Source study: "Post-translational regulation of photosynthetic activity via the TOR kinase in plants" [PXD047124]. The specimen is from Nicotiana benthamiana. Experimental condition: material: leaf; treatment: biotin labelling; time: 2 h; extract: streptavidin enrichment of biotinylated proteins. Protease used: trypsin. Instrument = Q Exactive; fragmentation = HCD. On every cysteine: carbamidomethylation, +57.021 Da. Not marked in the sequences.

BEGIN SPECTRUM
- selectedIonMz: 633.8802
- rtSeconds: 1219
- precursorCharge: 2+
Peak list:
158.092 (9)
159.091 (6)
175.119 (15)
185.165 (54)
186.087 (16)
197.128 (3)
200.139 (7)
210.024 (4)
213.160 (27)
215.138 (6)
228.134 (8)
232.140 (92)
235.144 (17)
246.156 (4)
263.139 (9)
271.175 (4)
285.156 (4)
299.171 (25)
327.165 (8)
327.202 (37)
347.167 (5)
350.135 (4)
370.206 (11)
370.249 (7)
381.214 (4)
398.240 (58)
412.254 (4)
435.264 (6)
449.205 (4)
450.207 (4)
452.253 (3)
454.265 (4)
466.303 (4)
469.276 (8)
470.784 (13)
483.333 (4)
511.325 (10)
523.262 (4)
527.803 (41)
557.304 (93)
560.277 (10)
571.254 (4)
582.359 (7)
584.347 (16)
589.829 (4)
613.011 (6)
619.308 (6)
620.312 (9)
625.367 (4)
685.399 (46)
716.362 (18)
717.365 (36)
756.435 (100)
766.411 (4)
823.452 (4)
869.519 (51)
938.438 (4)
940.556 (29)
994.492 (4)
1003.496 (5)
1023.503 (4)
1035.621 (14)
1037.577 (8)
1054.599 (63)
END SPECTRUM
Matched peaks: y1 = 175.119; y2 = 232.140; y3 = 347.167; y5 = 557.304; y6 = 685.399; y7 = 756.435; y8 = 869.519; y8^2 = 435.264; y9 = 940.556; y9^2 = 470.784; y10 = 1054.599; y10^2 = 527.803; y11^2 = 584.347; b2 = 213.160; b3 = 327.202; b4 = 398.240; b5 = 511.325; b6 = 582.359; b10 = 1035.621; y1-17 = 158.092; y7-17^2 = 370.206; y10-17 = 1037.577; b4-17 = 381.214; a2 = 185.165; prec-17^2 = 625.367; int. NA = 186.087; int. AK = 200.139; int. IN = 228.134; int. INA = 299.171; int. INAL = 412.254; int. KPID = 454.265
Likeliest peptide: VINALAKPIDGR (confidence 99%)
Modifications: none
Theoretical neutral mass: 1265.7456 Da
Mass error: +0.2 ppm
Observed mass: 1265.746 Da
Order not shown by the fragments: P8-I9